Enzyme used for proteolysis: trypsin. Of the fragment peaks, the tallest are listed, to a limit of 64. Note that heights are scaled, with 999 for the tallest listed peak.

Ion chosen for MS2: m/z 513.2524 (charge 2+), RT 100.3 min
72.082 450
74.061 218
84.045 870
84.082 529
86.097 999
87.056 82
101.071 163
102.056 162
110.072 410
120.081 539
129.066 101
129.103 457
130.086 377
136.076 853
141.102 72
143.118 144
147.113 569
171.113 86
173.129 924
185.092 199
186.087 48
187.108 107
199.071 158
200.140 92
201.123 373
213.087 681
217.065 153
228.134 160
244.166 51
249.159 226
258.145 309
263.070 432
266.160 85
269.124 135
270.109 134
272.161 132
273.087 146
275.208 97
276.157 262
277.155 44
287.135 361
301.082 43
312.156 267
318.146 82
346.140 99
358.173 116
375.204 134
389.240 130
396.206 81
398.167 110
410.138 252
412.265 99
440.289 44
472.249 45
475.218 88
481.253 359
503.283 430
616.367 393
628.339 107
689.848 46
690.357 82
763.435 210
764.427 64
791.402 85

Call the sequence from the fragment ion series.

The precursor at m/z 513.2524 with charge 2+ has a neutral mass of 1024.490 Da.

Stepping through the y ions from the C-terminus, beginning from water plus a proton (19.018):
y1 147.113: +128.095 = K
y2 276.157: +129.044 = E
y3 389.240: +113.083 = L/I
y4 503.283: +114.043 = N
y5 616.367: +113.084 = L/I
y6 763.435: +147.068 = F
The gap from the last y ion to the whole peptide (MH+) is 262.06, which corresponds to a gap consistent with D + M(+15.99), or M + M

b ions: N-terminus first, starting mass one proton (1.007):
b2 263.070: +262.063 = a gap consistent with D + M(+15.99), or M + M
b3 410.138: +147.068 = F

Partial sequence: [262.063 Da]FLNLEK. L = Leu or Ile.

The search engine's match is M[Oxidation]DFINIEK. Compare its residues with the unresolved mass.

262.063: M[Oxidation]D, 262.062 by calculation
Calculated mass 1024.490 Da; observed 1024.490 Da.

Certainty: 0.99
Fragment ions:
imm(E-H2O)	84.045
imm(K-NH3)	84.082
imm(L/I)	86.097
imm(N)	87.056
imm(E)	102.056
imm(F)	120.081
y1-H2O	129.103
y1-NH3	130.086
y1	147.113
b2-CH4SO	199.071
y2-H2O	258.145
b2	263.070
y2	276.157
b3-CH4SO	346.140
int(FIN)	375.204
y3	389.240
b3	410.138
p-CH4SO++	481.253
y4	503.283
y5	616.367
y6	763.435